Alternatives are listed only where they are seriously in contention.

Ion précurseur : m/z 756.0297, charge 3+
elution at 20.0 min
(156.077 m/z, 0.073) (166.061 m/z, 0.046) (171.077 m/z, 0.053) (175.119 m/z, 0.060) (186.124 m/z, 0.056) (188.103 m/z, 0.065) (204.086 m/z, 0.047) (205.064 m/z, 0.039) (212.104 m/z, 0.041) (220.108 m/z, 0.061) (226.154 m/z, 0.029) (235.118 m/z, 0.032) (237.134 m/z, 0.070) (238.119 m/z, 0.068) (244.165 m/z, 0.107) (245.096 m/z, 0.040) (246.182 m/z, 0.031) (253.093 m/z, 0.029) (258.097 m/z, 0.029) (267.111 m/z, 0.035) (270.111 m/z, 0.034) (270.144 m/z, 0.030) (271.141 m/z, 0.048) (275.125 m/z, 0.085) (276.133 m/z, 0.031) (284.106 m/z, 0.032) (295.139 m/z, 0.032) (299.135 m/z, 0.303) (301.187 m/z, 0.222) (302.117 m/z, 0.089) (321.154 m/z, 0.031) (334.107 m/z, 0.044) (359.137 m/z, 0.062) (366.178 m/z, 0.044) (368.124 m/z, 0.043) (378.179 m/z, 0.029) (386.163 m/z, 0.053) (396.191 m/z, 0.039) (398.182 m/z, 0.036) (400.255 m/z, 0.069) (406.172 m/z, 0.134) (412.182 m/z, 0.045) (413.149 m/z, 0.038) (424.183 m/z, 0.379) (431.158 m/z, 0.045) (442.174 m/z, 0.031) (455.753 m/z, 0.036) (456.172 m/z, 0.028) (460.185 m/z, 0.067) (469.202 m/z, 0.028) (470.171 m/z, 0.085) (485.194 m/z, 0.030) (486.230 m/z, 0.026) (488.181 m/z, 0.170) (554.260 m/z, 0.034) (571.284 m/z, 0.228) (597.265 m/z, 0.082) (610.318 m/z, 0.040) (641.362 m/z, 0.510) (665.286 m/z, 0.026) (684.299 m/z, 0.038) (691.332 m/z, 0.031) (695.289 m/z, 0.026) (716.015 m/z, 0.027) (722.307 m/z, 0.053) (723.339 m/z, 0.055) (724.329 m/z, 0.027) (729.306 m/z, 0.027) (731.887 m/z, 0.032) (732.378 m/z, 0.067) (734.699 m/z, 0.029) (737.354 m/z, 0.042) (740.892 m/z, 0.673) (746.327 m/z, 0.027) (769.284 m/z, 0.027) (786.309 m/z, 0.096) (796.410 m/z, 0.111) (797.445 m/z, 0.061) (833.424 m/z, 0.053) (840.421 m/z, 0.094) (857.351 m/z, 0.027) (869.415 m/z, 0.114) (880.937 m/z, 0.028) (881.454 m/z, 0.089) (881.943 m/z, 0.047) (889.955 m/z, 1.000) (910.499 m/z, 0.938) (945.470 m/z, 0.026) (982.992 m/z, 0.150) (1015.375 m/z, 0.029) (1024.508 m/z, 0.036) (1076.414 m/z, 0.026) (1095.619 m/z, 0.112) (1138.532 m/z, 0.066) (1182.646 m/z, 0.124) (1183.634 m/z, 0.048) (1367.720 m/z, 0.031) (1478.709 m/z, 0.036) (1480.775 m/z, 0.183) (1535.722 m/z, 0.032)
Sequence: GPM(ox)GEP(ox)GQP(ox)GQSGKP(ox)GVP(ox)GAVGPK
Probability: 50%
Could also be: GP(ox)MGEP(ox)GQP(ox)GQSGKP(ox)GVP(ox)GAVGPK (25%); anything else (25%)
The fragments leave the site open.
Neutral mass: 2265.067 Da
Fragment assignments (best match):
- y19^2+, 889.955
- y10, 910.499
- y16^2+, 740.892
- y7, 641.362
- b5-64, 424.183
- internal P(ox)GQ, 299.135
- internal P(ox)GQSGK, 571.284
- y3, 301.187
- y16, 1480.775
- b5, 488.181
- y21^2+, 982.992
- y13, 1182.646
- y12, 1095.619
- y17-17^2+, 796.410
- y2, 244.165
- b8, 786.309
- b3, 302.117
- b5-18, 470.171
- internal P(ox)GQP(ox)GQ, 597.265
- y4, 400.255
- b3-64, 238.119
- y16-17^2+, 732.378
- a5, 460.185
- b4, 359.137
- y9, 797.445
- internal GK, 186.124
- internal P(ox)G, 171.077
- b8-64, 722.307
- y18^2+, 833.424
- internal PM(ox)GE, 431.158
- internal P(ox)GQP(ox), 412.182
- internal M(ox)GE, 334.107
- internal PM(ox), 245.096
- internal M(ox)G, 205.064
- y10^2+, 455.753
- b3-18, 284.106
- y16-18^2+, 731.887
- b4-64, 295.139
- y15, 1367.720
- internal P(ox)GV, 270.144
- precursor-64^3+, 734.699
- y2-18, 226.154
- internal P(ox)GQP(ox)G, 469.202
- b8-17, 769.284
- y20-18^2+, 945.470

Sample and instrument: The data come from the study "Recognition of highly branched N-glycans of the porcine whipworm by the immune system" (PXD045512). The sample material stems from Trichuris suis. Protease: trypsin. Measurements were performed with Q Exactive as the instrument.